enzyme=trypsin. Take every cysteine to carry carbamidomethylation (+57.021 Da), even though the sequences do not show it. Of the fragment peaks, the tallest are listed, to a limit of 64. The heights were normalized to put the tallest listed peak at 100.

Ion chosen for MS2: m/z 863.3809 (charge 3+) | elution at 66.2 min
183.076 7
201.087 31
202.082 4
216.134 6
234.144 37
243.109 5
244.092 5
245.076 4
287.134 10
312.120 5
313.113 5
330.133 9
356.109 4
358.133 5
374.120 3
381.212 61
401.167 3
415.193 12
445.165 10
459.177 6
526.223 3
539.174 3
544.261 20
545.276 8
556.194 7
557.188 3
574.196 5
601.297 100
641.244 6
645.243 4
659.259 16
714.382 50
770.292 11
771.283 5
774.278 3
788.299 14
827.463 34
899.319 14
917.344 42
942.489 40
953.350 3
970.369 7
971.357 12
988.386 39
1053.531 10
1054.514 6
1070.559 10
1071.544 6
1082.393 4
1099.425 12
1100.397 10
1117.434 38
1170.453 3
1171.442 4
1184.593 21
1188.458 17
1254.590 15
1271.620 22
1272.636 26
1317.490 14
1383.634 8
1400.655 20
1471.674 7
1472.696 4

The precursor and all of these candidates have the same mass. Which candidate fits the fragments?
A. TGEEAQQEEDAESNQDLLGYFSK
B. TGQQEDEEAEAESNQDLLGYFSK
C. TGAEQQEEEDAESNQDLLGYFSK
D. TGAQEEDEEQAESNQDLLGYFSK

B, namely TGQQEDEEAEAESNQDLLGYFSK.

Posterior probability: 0.99
Peak labels:
234.144  y2
381.212  y3
601.297  y5
714.382  y6
827.463  y7
942.489  y8
1070.559  y9
1184.593  y10
1271.620  y11
1400.655  y12
287.134  b3
415.193  b4
659.259  b6
788.299  b7
917.344  b8
988.386  b9
1117.434  b10
1188.458  b11
1317.490  b12
216.134  y2-H2O
1053.531  y9-NH3
1254.590  y11-NH3
1383.634  y12-NH3
526.223  b5-H2O
641.244  b6-H2O
770.292  b7-H2O
771.283  b7-NH3
970.369  b9-H2O
971.357  b9-NH3
1099.425  b10-H2O
1100.397  b10-NH3
1170.453  b11-H2O
1171.442  b11-NH3
183.076  EA-H2O internal
201.087  EA internal
202.082  SN internal
243.109  NQ internal
244.092  QD internal
245.076  ED internal
356.109  EDE-H2O internal
358.133  NQD internal
374.120  EDE internal
401.167  EAEA internal
445.165  SNQD internal